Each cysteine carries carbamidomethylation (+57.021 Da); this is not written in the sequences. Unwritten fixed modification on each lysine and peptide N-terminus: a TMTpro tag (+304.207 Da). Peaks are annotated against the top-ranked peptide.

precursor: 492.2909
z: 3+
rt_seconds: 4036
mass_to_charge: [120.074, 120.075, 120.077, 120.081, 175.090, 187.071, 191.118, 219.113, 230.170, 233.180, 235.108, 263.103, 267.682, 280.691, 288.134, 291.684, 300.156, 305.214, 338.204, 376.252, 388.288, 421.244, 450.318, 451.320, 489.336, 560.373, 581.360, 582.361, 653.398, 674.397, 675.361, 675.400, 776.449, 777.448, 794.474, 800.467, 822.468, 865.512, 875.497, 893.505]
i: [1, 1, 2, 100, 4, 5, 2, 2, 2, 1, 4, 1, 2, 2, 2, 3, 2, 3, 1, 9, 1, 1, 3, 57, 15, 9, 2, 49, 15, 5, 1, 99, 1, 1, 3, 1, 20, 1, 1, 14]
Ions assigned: 120.081 -> imm(F), 187.071 -> int AD, 191.118 -> int FA-CO, 219.113 -> int FA, 235.108 -> int DF-CO, 263.103 -> int DF, 291.684 -> y(2) 2+, 300.156 -> int IAD, 305.214 -> whole tag, 376.252 -> b(1), 451.320 -> y(1), 489.336 -> b(2), 560.373 -> b(3), 582.361 -> y(2), 653.398 -> y(3), 675.400 -> b(4), 794.474 -> a(5), 800.467 -> y(4), 822.468 -> b(5), 865.512 -> a(6), 875.497 -> b(6)-H2O, 893.505 -> b(6)
Suggested sequence: AIADFAMK
P(correct): 0.99
Alternative assignments: none
Calculated mass: 1473.8511 Da
Error: -0.1 ppm
Intensity explained: 93%
Source protein: Adenylate cyclase type 5 (Adcy5, P84309)
Position in protein: 1151-1158
Protein's organism: Mus musculus

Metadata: Organism(s): Mus musculus. Proteins were subjected to digestion with trypsin. The peptide ions were fragmented by HCD.